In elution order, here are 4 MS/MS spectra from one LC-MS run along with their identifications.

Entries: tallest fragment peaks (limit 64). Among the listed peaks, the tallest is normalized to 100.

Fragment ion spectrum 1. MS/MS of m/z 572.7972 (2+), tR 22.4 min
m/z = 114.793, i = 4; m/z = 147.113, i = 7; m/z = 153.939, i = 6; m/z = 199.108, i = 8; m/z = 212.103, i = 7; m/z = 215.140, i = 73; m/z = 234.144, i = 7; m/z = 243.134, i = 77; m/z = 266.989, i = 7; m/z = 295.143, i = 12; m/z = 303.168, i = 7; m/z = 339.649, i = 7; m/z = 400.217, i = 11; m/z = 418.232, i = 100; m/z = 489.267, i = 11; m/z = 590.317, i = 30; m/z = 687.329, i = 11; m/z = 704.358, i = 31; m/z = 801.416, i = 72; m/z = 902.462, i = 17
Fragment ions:
y1	147.113
y2	234.144
y4	418.232
y5	489.267
y6	590.317
y7	704.358
y8	801.416
y9	902.462
b2	243.134
y3-H2O	303.168
y4-H2O	400.217
y7-NH3	687.329
a2	215.140
int TP	199.108
int PN	212.103
Possible identities:
1) IETPNTAPSSK, 99%
PTMs: none; Species: Homo sapiens

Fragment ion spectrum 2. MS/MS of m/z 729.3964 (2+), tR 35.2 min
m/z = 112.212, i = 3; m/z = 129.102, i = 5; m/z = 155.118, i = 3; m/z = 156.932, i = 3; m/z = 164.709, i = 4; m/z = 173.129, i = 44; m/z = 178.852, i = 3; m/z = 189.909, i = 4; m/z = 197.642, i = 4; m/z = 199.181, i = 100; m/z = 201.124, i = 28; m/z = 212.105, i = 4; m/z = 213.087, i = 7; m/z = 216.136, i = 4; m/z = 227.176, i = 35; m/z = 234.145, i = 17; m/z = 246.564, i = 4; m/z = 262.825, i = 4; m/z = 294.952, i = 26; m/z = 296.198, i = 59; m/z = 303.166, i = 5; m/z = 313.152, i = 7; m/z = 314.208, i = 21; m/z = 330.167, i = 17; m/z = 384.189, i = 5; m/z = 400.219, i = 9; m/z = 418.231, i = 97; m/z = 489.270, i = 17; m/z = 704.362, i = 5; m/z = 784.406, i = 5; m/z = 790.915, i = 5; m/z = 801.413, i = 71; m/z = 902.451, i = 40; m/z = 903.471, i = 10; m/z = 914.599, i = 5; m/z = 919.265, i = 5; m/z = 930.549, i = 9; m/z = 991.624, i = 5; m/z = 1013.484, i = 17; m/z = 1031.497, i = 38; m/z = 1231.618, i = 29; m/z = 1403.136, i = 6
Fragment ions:
y2	234.145
y4	418.231
y5	489.270
y7	704.362
y8	801.413
y9	902.451
y10	1031.497
y12	1231.618
b2	227.176
b3	314.208
y1-H2O	129.102
y2-H2O	216.136
y3-H2O	303.166
y4-H2O	400.219
y10-H2O	1013.484
b3-H2O	296.198
a2	199.181
int IS-CO	173.129
int IS	201.124
int PN	212.105
int TPN	313.152
int SIE	330.167
int PNTA	384.189
Possible identities:
1) IISIETPNTAPSSK, 99%
PTMs: none; Species: Homo sapiens

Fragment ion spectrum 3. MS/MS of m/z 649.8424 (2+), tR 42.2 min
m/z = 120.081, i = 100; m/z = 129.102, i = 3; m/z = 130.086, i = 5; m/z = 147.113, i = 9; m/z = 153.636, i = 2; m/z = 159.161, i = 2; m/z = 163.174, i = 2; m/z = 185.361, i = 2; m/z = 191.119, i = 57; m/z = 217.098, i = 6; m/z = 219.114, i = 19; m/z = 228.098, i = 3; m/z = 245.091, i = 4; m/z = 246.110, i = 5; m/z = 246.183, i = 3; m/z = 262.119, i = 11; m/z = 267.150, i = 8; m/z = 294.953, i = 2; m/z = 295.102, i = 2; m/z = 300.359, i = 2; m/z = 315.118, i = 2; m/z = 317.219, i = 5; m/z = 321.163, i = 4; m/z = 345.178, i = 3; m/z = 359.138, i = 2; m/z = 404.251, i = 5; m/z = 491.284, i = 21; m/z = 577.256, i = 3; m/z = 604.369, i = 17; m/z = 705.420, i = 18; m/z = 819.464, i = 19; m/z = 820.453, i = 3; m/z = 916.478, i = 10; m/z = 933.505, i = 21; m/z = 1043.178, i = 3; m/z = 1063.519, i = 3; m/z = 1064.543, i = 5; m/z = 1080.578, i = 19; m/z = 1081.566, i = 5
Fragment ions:
y1	147.113
y2	246.183
y3	317.219
y4	404.251
y5	491.284
y6	604.369
y7	705.420
y8	819.464
y9	933.505
y10	1080.578
b2	219.114
y1-H2O	129.102
y1-NH3	130.086
y9-NH3	916.478
a2	191.119
int SSA-H2O	228.098
int SSA	246.110
int FN	262.119
int SSAV	345.178
imm(F)	120.081
Possible identities:
1) AFFNNTISSAVK, 99%
PTMs: none; Species: Homo sapiens

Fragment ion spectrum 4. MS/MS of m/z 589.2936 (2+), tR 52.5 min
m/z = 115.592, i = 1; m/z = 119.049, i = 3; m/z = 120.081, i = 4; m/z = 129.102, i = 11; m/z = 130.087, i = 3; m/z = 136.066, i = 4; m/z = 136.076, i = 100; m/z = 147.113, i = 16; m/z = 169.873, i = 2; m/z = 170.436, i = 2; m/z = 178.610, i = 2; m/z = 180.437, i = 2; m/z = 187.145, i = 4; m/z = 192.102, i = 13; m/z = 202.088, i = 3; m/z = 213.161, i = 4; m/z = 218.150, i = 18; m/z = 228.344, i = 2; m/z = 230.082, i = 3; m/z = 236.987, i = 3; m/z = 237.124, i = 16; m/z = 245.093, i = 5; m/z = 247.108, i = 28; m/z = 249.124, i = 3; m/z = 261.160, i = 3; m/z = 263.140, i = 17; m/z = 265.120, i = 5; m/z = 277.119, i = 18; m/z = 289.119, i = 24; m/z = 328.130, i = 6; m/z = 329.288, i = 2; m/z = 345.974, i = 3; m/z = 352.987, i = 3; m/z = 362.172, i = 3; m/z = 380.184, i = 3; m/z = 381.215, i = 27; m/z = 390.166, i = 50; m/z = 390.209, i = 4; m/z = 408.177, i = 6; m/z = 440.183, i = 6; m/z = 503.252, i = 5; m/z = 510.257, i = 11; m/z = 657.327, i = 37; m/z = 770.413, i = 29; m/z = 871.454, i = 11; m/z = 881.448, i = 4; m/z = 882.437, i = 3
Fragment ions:
y1	147.113
y2	218.150
y3	381.215
y4	510.257
y5	657.327
y6	770.413
y7	871.454
b3	408.177
y1-H2O	129.102
y1-NH3	130.087
b2-H2O	289.119
b3-H2O	390.166
b4-H2O	503.252
a3	380.184
int YT-CO	237.124
int YT-H2O	247.108
int FE-CO	249.124
int LF	261.160
int YT	265.120
int FE	277.119
int FEY	440.183
imm(F)	120.081
imm(Y)	136.076
Possible identities:
1) (ac)-TYTLFEYAK, 99%
PTMs: acetylation on the N-terminus; Species: Homo sapiens

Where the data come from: Species sampled: Homo sapiens. Ion dissociation was performed by HCD.